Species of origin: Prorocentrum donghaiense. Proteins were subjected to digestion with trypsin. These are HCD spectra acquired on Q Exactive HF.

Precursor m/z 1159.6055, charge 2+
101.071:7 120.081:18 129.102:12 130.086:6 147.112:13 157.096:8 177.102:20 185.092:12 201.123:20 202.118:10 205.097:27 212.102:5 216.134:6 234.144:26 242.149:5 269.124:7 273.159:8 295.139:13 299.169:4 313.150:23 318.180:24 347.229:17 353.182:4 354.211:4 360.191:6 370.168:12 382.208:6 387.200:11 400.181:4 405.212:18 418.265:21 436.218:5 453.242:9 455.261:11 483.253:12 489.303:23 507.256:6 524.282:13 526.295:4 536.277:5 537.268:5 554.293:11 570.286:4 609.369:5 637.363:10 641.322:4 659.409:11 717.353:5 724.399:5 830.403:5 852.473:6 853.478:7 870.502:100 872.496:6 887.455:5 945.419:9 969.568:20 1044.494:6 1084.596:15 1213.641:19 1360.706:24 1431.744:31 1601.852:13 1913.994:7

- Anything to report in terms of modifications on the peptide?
  Yes (oxidation on M2).

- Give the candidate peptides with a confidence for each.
  GM[Oxidation]LSPSKGIAFEDVPNGLAALSK (90%) / GMLSP[Oxidation]SKGIAFEDVPNGLAALSK (10%)
These differ only in where the modification sits.

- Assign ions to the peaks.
  147.112 → y1
234.144 → y2
347.229 → y3
418.265 → y4
489.303 → y5
659.409 → y7
870.502 → y9
969.568 → y10
1084.596 → y11
1213.641 → y12
1360.706 → y13
1431.744 → y14
1601.852 → y16
717.353 → b7
887.455 → b9
830.403 → b16^2
129.102 → y1-18
130.086 → y1-17
216.134 → y2-18
853.478 → y9-17
157.096 → int. SP-28
185.092 → int. SP
201.123 → int. LS
212.102 → int. PN
242.149 → int. GIA
269.124 → int. PNG
382.208 → int. PNGL
453.242 → int. PNGLA
524.282 → int. PNGLAA
120.081 → immonium F

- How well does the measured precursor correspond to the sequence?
  Error -1.0 ppm vs. calculated m/z 1159.6067.

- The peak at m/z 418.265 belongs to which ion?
  The peak at m/z 418.265 belongs to y4, i.e. the last 4 residues (ALSK), charge 1+.

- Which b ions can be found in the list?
  b7, b9 and b16.